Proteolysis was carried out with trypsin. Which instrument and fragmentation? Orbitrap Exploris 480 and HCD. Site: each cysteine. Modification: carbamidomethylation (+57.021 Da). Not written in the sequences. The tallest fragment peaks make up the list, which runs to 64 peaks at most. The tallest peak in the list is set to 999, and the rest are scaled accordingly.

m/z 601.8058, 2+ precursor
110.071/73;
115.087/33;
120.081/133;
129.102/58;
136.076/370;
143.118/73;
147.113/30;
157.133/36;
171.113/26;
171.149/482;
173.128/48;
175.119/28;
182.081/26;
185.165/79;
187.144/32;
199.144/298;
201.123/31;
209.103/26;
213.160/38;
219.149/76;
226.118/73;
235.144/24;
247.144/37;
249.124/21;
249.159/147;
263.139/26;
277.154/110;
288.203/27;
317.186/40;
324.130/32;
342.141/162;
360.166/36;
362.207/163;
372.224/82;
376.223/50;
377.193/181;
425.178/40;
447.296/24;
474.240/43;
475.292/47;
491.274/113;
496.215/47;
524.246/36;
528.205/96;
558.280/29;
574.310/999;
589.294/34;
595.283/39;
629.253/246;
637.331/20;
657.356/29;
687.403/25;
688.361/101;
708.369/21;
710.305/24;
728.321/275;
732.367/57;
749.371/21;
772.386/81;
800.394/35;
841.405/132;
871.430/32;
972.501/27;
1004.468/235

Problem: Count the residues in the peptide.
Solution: 11 residues.

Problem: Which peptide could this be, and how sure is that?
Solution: VVYLVTGEHAD (prob. 0.99)

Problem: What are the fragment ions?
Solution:
immonium H	110.071
immonium Y	136.076
a2	171.149
VT-CO internal	173.128
LV-CO internal	185.165
b2	199.144
VT internal	201.123
HA internal	209.103
LV internal	213.160
VY-CO internal	235.144
YL-CO internal	249.159
VY internal	263.139
YL internal	277.154
y3-H2O	324.130
y3	342.141
b3	362.207
VYL internal	376.223
TGEH internal	425.178
a4	447.296
b4	475.292
y5	528.205
y6	629.253
y7-H2O	710.305
y7	728.321
y8	841.405
y9	1004.468

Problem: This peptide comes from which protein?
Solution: Phosphate-specific transport system accessory protein PhoU (phoU, A0A2A2UH92, Streptomyces albidoflavus), residues 204 to 214.

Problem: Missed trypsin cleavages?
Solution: Zero.